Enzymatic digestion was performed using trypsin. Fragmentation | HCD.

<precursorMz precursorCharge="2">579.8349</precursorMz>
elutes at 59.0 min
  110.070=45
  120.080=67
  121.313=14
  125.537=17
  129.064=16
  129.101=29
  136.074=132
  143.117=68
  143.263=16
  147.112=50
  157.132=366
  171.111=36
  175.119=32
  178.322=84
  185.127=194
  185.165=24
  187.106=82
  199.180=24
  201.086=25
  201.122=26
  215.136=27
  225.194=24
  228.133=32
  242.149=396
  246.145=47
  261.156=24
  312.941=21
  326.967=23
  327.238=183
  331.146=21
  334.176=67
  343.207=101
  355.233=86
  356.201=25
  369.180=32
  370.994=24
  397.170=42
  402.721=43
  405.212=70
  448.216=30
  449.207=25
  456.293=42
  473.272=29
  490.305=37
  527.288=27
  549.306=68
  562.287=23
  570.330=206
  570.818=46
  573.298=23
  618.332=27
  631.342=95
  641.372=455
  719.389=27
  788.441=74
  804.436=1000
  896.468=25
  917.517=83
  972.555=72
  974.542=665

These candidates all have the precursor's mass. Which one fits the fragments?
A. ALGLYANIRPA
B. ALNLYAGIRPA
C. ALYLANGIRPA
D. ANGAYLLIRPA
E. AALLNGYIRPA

Choice A, ALGLYANIRPA. Ion matches (b and y): 13 for A, 6 for B, 6 for C, 4 for D and 4 for E.

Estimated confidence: very high
Matched peaks:
136.074,Imm-Y
143.117,int. LG-CO
157.132,a2
171.111,int. LG
185.127,b2
187.106,y2
228.133,int. NI
242.149,b3
327.238,a4
334.176,int. GLY
343.207,y3
355.233,b4
402.721,y7 2+
405.212,int. GLYA
456.293,y4
570.330,y5
641.372,y6
804.436,y7
917.517,y8
972.555,b9
974.542,y9